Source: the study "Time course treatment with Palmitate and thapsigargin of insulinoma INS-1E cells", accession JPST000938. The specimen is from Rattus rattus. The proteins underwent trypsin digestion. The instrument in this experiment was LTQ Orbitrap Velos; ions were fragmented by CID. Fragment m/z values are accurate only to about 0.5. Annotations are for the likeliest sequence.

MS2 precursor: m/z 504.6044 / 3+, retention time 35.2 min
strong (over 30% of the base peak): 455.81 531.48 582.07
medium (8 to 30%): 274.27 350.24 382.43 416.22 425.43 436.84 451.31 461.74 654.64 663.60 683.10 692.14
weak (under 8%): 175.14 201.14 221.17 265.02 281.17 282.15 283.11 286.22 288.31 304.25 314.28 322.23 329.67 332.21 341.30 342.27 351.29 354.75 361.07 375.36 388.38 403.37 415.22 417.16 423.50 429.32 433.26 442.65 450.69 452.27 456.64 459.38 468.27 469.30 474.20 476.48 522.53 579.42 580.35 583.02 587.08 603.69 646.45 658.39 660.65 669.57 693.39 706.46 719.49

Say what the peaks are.
175.14 = y1; 288.31 = y2; 425.43 = y4++; 531.48 = y6++; 582.07 = y7++; 663.60 = y8++; 692.14 = y9++; 461.74 = y9+++; 350.24 = b3; 451.31 = b4; 654.64 = y8-H2O++; 683.10 = y9-H2O++; 455.81 = y9-H2O+++; 433.26 = b4-H2O; 322.23 = a3; 351.29 = b3 isotope; 452.27 = b4 isotope

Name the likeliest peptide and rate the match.
(+42.01)-SGYTPDEK(+304.21)LR
Assignment confidence: near certain, 99%

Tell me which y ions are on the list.
y1, y2, y4, y6, y7, y8 and y9.

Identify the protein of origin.
NADH dehydrogenase [ubiquinone] 1 beta subcomplex subunit 6 (Ndufb6, A6IIR1, Rattus norvegicus), residues 2 to 11.

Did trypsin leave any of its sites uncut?
Yes; the enzyme missed 1, after K8.